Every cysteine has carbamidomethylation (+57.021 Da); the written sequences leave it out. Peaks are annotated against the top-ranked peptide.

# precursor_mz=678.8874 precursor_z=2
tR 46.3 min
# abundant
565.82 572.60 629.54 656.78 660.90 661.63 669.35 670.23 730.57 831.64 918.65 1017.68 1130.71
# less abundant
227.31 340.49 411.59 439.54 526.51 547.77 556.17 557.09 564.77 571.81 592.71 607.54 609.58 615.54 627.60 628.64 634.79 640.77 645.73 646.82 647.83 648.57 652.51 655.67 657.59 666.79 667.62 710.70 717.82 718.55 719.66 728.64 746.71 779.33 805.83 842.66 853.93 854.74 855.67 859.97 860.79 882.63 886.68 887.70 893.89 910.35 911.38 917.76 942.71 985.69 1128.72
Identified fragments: y5 (629.54), y6 (730.57), y7 (831.64), y8 (918.65), y9 (1017.68), y10 (1130.71), y10²⁺ (565.82), b2 (227.31), b3 (340.49), b4 (439.54), b5 (526.51), b6 (627.60), b7 (728.64), b6-H2O (609.58), b7-H2O (710.70), a4 (411.59), precursor-H2O²⁺ (670.23)
Sequences that fit: {"LLIVSTTPYSEK[Label:13C(6)]": "99%"}
Modifications: a heavy SILAC label on K12; Calculated monoisotopic mass: 1355.7644 Da; Precursor mass error: -3.0 ppm; Matched intensity: 42%; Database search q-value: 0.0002; From protein: RuvB-like 2 (RUVBL2, Q9Y230); Measured neutral mass: 1355.760 Da; Order not fixed by the main ion series: P8-K12

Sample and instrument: This one is from Homo sapiens. Recorded for this sample: strain: HCT116; material: cells; treatment: anti-FLAG immunoprecipitation (iChIP of p16INK4A locus). Enzymatic digestion was performed using trypsin. Run on LTQ Orbitrap Velos, fragmented with CID. Fragment tolerance: 0.5 m/z.